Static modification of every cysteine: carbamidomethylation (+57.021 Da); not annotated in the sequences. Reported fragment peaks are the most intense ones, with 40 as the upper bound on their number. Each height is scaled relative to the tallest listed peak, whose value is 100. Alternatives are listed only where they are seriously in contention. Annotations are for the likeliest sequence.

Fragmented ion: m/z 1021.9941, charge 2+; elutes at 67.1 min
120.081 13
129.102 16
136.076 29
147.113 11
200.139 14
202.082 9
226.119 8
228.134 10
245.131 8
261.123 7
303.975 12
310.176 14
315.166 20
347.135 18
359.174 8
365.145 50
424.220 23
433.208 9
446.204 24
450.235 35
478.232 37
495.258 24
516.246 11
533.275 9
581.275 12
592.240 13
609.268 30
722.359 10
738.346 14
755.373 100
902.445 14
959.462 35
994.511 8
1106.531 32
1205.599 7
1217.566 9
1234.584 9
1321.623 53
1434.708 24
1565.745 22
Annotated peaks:
147.11,y1 +K
310.18,y2 +Y
424.22,y3 +N
495.26,y4 +A
755.37,y6 +PY
902.45,y7 +F
959.46,y8 +G
1106.53,y9 +F
1234.58,y10 +Q
1321.62,y11 +S
1434.71,y12 +I
1565.75,y13 +M
365.15,b3 +YSN
478.23,b4 +I
609.27,b5 +M
722.36,b6 +I
129.10,y1-H2O
738.35,y6-NH3
1217.57,y10-NH3
347.14,b3-H2O
592.24,b5-NH3
450.24,a4
581.28,a5
200.14,internal NI-CO
202.08,internal SN
228.13,internal NI
245.13,internal IM
261.12,internal PY
315.17,internal SNI
359.17,internal NIM
446.20,internal SNIM
120.08,immonium F
136.08,immonium Y
Assignment: YSNIMISQFGFPYANYK
Confidence: very strong, 99%
Mods: none | Molecular formula: C97H135N21O26S | Calculated monoisotopic mass: 2041.9608 Da | Mass error: +6.3 ppm | Explained intensity: 92% | From protein: Exostosin-like 2 (EXTL2, Q9UBQ6) | Residues: 311-327 | Order not fixed by the main ion series: Y1-N3, P12-Y13

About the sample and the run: Species: Homo sapiens. Sample details: run type: blank. The digesting enzyme was trypsin. Data were collected with HCD fragmentation on Q Exactive HF.